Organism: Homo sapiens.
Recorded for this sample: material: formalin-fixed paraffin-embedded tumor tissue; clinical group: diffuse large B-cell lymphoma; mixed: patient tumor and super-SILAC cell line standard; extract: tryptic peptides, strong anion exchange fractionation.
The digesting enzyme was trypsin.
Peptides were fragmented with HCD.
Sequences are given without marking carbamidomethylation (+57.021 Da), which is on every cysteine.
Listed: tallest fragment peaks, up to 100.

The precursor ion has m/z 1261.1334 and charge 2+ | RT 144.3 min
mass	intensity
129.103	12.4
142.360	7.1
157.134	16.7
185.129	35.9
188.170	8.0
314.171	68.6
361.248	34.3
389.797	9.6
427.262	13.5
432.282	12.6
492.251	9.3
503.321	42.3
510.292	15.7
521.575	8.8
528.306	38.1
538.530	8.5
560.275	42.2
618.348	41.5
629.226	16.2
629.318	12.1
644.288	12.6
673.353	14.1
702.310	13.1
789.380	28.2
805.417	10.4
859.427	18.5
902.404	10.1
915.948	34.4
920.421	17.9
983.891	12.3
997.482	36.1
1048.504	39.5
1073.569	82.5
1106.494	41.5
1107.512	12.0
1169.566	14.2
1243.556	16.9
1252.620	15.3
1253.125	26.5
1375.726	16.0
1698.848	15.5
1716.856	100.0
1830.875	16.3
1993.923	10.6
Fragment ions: 361.248: y3 | 432.282: y4 | 503.321: y5 | 618.348: y6 | 1073.569: y10 | 1375.726: y13 | 1716.856: y16 | 1830.875: y17 | 915.948: y17++ | 997.482: y18++ | 185.129: b2 | 314.171: b3 | 427.262: b4 | 528.306: b5 | 805.417: b7 | 129.103: y1-H2O | 1698.848: y16-H2O | 510.292: b5-H2O | 673.353: b6-H2O | 157.134: a2 | 1252.620: prec-NH3++ | 644.288: internal PDESSK | 1253.125: prec-NH3++ iso1
ID: AIQ(deam)LTYNPDESSKPNMIDAATLK
Reliability: 99%
Mods: deamidation on Q3; Formula: C109H177N27O39S; Monoisotopic mass: 2520.2418 Da; Intensity explained: 67%; Bonds covered: 12 of 22; Source protein: Fibrinogen gamma chain (FGG, P02679); Order not shown by the fragments: A1-I2, P8-E10, S11-K13, P14-I17, T21-K23